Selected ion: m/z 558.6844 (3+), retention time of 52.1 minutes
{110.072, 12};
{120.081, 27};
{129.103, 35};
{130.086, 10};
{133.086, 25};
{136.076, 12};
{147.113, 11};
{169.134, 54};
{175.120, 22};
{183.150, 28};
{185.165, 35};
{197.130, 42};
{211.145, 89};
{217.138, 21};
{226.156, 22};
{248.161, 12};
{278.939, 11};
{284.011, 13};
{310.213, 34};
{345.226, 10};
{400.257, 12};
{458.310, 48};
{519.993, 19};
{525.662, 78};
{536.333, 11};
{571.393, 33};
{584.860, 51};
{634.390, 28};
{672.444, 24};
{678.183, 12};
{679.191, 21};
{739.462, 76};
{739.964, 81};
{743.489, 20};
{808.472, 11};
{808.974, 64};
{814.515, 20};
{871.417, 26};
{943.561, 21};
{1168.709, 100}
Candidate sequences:
- VPPLVPKEAATLLVAR (confidence 99%)
Calculated mass: 1673.0240 Da
Cleavages seen: 13 of 15
Organism: Homo sapiens
Observed mass: 1673.031 Da
Order not fixed by the main ion series: P3-L4, V14-A15
Fragment matches: 169.134 -> a(2), 175.120 -> y(1), 183.150 -> internal PL-CO, 197.130 -> b(2), 211.145 -> internal PL, 226.156 -> internal PK, 310.213 -> internal PLV, 345.226 -> y(3), 458.310 -> y(4), 525.662 -> y(15)+++, 536.333 -> y(10)++, 571.393 -> y(5), 584.860 -> y(11)++, 634.390 -> y(12)++, 672.444 -> y(6), 739.462 -> y(14)++, 739.964 -> y(14)++ iso1, 743.489 -> y(7), 814.515 -> y(8), 943.561 -> y(9), 1168.709 -> y(11)

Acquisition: The analysed material came from Homo sapiens. Protein digestion was performed with trypsin. Note that fragmentation was by HCD.